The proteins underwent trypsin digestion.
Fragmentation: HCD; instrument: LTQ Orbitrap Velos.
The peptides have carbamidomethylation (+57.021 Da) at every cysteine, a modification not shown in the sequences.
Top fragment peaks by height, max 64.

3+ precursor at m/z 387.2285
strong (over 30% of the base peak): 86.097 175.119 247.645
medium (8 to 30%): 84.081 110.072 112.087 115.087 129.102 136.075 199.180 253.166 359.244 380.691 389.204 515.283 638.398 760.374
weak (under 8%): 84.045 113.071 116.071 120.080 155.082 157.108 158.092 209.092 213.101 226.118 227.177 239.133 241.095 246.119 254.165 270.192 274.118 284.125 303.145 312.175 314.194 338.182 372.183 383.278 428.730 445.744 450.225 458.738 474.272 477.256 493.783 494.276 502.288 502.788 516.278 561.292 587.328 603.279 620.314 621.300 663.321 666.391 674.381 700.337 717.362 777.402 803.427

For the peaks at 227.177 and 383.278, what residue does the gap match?
The separation is 156.101, consistent with arginine (R) at residue mass 156.101.

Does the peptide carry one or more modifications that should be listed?
Modifications to report: none.

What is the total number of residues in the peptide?
Length: 9 residues.

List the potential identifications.
LLRPGEYRR, fairly confident, 90%

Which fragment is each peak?
175.12,y1+
494.28,y3+
247.65,y3++
777.40,y6+
389.20,y6++
227.18,b2+
383.28,b3+
666.39,b6+
157.11,y1-H2O+
158.09,y1-NH3+
314.19,y2-NH3+
477.26,y3-NH3+
239.13,y3-NH3++
663.32,y5-NH3+
760.37,y6-NH3+
380.69,y6-NH3++
458.74,y7-NH3++
515.28,y8-NH3++
199.18,a2+
638.40,a6+
155.08,internal PG
270.19,internal LR
284.13,internal PGE
84.05,imm(E-H2O)
86.10,imm(L/I)
112.09,imm(R-NH3)
136.08,imm(Y)